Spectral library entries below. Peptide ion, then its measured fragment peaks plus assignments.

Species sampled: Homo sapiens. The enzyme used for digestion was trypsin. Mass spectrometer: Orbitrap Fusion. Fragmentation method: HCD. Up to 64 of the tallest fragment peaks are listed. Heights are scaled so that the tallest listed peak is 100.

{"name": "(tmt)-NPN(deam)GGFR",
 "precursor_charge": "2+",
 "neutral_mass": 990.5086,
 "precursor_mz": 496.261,
 "mzs": [110.071,112.087,115.087,116.071,120.081,133.043,143.118,158.092,173.150,173.457,175.119,176.160,186.153,188.160,190.098,230.170,247.197,248.181,305.161,307.161,316.218,322.187,344.213,362.182,376.275,419.202,436.230,441.267,446.206,463.307,464.282,475.248,484.308,487.256,487.751,488.813,502.318,534.231,544.805,551.255,555.293,556.293,564.353,570.323,576.686,588.277,613.316,622.371,631.286,642.345,648.311,666.423,670.337,691.365,745.326,762.355,789.410,817.408,819.368,833.391,834.390,835.393,836.400,859.459],
 "intensities": [16,6,3,4,23,3,4,12,3,11,29,3,2,3,3,39,3,27,8,2,12,2,48,2,4,6,100,3,2,2,14,4,4,7,12,2,2,3,2,3,2,71,2,3,4,3,7,3,6,3,39,3,37,2,2,9,14,13,3,20,31,37,39,2],
 "ann": ["","immonium R-NH3","","","immonium F","","","y1-NH3","","","y1","","","","","intact tag","","","y2-NH3","","a1","y2","b1","y3-NH3","","y4-NH3","y4","b2","","","","","","parent-H2O(2+)","parent-NH3(2+)","","","y5-NH3","","y5","","b3","","","","","b4","","y6-NH3","a5","y6","","b5","","","","a6","b6","","","","","",""]}
Estimated probability: 99%

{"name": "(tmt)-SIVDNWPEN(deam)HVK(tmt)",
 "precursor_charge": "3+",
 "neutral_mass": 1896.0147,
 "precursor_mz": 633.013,
 "mzs": [110.071,120.080,136.076,159.092,173.454,173.464,175.119,199.108,217.133,225.099,227.103,230.170,245.128,248.181,288.203,306.705,317.203,342.130,355.214,364.217,376.276,402.292,417.221,428.743,430.286,450.247,459.256,468.262,475.344,477.267,508.263,511.739,529.355,561.795,576.289,601.372,601.870,612.403,621.344,627.009,644.382,691.318,711.850,727.434,730.432,757.425,758.425,778.347,815.453,838.467,849.453,856.473,869.489,869.996,912.500,916.509,925.417,935.515,944.505,953.526,1022.470,1108.540,1109.537,1170.600],
 "intensities": [16,6,5,73,33,17,13,5,13,5,6,28,6,21,5,15,6,5,6,13,49,4,5,5,14,6,5,10,52,29,5,16,16,5,21,5,17,42,5,9,56,8,6,32,8,5,100,21,5,6,10,13,4,6,5,23,18,11,31,35,26,6,9,6],
 "ann": ["immonium H","","","immonium W","","","","PE-CO internal","","","PE internal","intact tag","","","","y3(2+)","b1","PEN(deam) internal","","y4(2+)","y1","a2","","y5(2+)","b2","","","y6-H2O(2+)","y2","y6(2+)","","","b3","y7-NH3(2+)","","","","y3","","parent-H2O(3+)","b4","","b10(2+)","y4","a5","","b5","","","y5-H2O","","y5","","","","a6","","y6-H2O","b6","y6","","","","b8"]}
Estimated probability: 99%

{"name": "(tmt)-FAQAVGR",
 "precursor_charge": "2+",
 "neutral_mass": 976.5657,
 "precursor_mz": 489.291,
 "mzs": [110.071,112.087,120.081,158.092,173.455,173.465,175.119,188.159,215.114,230.170,241.139,248.180,256.092,273.176,288.670,300.676,314.674,315.259,329.239,341.182,343.254,349.245,356.191,367.229,376.275,377.239,400.275,448.275,467.295,467.630,477.324,480.783,481.273,487.308,495.180,505.318,511.345,513.333,530.302,560.358,576.335,601.342,608.264,624.359,634.367,647.371,654.858,661.321,673.447,689.387,711.379,729.388,746.440,748.409,802.462,803.464,804.457,806.432,818.451,819.442,820.446,821.450,822.457,823.455],
 "intensities": [38,8,13,15,26,7,58,5,13,88,10,28,7,6,6,14,6,8,6,6,11,7,14,13,33,12,7,10,13,16,13,7,13,5,18,11,10,6,6,18,27,24,13,13,16,44,5,5,6,10,10,10,20,19,7,9,7,7,8,24,40,42,48,100],
 "ann": ["","immonium R-NH3","immonium F","y1-NH3","","","y1","","y2-NH3","intact tag","","","","","","","","","","","","a1","QAVG internal","","","b1","","b2","","","","","","","","","","","y5","","b3","y6","","","","b4","","","","","","","b5","","","b6","","","","","","","",""]}
Estimated probability: 99%

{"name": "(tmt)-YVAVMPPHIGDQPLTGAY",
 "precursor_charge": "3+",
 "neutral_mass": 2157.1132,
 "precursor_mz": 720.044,
 "mzs": [104.053,110.071,136.076,159.076,159.092,165.055,173.459,175.119,182.081,183.149,230.113,230.170,248.180,253.118,279.097,294.181,304.177,343.254,376.275,393.233,399.210,445.754,456.338,492.301,525.359,543.370,548.814,562.810,563.304,563.339,572.398,586.340,617.300,619.352,647.864,662.408,688.171,701.453,705.377,711.440,713.890,717.368,729.450,745.192,745.363,755.408,760.895,769.406,793.448,817.934,818.434,860.482,874.474,892.513,908.255,915.996,916.498,953.507,1007.539,1037.296,1121.581,1124.615,1151.341,1266.366],
 "intensities": [7,14,57,10,12,11,14,10,38,5,9,13,6,10,4,7,4,10,6,5,5,4,15,7,7,26,5,20,4,15,4,8,6,10,5,46,5,8,26,7,15,6,19,31,15,16,5,100,50,6,7,6,7,5,23,4,5,4,11,5,4,4,5,6],
 "ann": ["immonium M","immonium H","immonium Y","TG internal","","","","","y1","","TGA internal","intact tag","","y2","","","","","","b1","","","","b2","","","","b8(2+)","","b3","","","PPHIGD internal","b9(2+)","b10(2+)","b4","","","b11(2+)","","","","","","","","b12-NH3(2+)","b12(2+)","b5","b13(2+)","b13(2+) iso1","","b14(2+)","","","b15-H2O(2+)","b15-H2O(2+) iso1","b16(2+)","","","","b8","",""]}
Estimated probability: 99%